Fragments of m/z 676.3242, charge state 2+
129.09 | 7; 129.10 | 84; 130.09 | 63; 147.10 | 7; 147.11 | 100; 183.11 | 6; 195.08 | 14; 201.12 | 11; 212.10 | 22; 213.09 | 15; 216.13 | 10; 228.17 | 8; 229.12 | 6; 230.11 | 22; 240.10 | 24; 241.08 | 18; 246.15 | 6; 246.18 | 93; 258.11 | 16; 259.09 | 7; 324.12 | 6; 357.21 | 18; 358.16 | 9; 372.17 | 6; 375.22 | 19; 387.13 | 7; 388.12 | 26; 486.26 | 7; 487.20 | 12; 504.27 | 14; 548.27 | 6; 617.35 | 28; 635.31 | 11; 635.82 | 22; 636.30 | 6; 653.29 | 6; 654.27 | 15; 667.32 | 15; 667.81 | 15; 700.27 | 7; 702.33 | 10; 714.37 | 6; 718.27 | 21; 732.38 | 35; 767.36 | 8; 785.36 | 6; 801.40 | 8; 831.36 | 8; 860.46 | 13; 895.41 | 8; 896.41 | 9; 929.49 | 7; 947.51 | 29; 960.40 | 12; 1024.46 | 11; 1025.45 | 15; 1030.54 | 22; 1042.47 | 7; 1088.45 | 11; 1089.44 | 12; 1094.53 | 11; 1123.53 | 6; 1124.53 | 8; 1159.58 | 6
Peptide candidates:
1. QEM[+15.9949]SKDLEEVK, probability 99%
PTMs: oxidation on M3
Molecular formula: C55H94N14O23S
Mass error: +0.1 ppm
Explained intensity: 76%
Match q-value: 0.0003
Protein match: Apolipoprotein A-I (APOA1, P02647)
Position in protein: 108-118
Taxon: Homo sapiens
Peak assignments:
147.11,y1
246.18,y2
375.22,y3
504.27,y4
617.35,y5
732.38,y6
947.51,y8
1094.53,y9
258.11,b2
129.10,y1-18
130.09,y1-17
228.17,y2-18
357.21,y3-18
486.26,y4-18
714.37,y6-18
929.49,y8-18
1030.54,y9-64
240.10,b2-18
241.08,b2-17
387.13,b3-18
388.12,b3-17
718.27,b6-17
831.36,b7-17
960.40,b8-17
1042.47,b9-64
1088.45,b9-18
1089.44,b9-17
230.11,a2
667.32,precursor-18(2+)
667.81,precursor-17(2+)
201.12,internal DL-28
216.13,internal SK
229.12,internal DL
259.09,internal EE
358.16,internal DLE
372.17,internal LEE
487.20,internal DLEE

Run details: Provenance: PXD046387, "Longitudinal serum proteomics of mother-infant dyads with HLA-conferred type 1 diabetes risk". Organism: Homo sapiens. Recorded for this sample: material: serum; clinical group: HLA-conferred type 1 diabetes risk; time: time of delivery. Digestion enzyme: trypsin. Recorded with HCD fragmentation (instrument: Q Exactive HF).